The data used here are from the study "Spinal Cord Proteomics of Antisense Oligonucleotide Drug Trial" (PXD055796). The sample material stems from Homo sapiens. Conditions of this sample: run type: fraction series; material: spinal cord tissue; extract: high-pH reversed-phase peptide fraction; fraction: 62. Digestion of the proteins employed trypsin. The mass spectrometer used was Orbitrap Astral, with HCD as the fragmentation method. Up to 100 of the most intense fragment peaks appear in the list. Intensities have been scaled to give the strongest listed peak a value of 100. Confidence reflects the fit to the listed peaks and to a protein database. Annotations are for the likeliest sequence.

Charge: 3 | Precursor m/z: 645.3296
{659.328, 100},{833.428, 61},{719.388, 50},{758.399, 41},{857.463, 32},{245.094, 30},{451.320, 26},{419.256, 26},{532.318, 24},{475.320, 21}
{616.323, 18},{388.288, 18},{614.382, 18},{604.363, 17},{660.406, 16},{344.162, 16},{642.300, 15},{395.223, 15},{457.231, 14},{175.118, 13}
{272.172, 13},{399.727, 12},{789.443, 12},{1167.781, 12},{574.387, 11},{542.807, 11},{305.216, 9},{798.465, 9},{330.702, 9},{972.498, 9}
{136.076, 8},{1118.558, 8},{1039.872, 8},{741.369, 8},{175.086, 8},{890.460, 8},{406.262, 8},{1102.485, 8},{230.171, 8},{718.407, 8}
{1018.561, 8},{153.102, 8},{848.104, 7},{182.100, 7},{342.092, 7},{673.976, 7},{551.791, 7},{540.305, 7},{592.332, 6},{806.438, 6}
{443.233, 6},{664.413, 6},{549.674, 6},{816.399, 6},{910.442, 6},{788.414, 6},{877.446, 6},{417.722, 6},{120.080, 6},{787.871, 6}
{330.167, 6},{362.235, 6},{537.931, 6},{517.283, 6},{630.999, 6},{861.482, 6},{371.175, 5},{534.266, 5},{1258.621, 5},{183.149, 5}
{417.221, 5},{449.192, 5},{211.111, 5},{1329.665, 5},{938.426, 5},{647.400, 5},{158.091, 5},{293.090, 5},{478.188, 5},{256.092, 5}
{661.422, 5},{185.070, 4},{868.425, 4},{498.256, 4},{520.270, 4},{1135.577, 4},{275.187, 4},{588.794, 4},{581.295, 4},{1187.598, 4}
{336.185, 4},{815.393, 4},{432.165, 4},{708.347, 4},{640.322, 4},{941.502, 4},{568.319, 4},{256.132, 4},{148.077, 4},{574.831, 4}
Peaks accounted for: 158.091: y1-NH3, 175.118: y1, 305.216: intact tag, 330.167: y5 2+, 344.162: PM[+15.9949]V internal, 362.235: b1, 371.175: PLC[+57.0215] internal, 432.165: y3-NH3, 443.233: PM[+15.9949]VV internal, 449.192: y3, 475.320: b2, 604.363: b3, 642.300: y5-NH3, 659.328: y5, 719.388: b4, 741.369: y6-NH3, 758.399: y6, 816.399: b5-NH3, 833.428: b5, 857.463: y7, 1258.621: b9-NH3
Peptide matches: {"[+304.2071]-GIEDNPM[+15.9949]VVPLC[+57.0215]NR": "99%"}
Error: -2.7 ppm; Matched intensity: 40%; Cleavages seen: 10 of 13; Protein match: Valine--tRNA ligase (VARS1, P26640); Protein positions: 652-665; Order taken from the database: P6-M7, P10-L11, C12-N13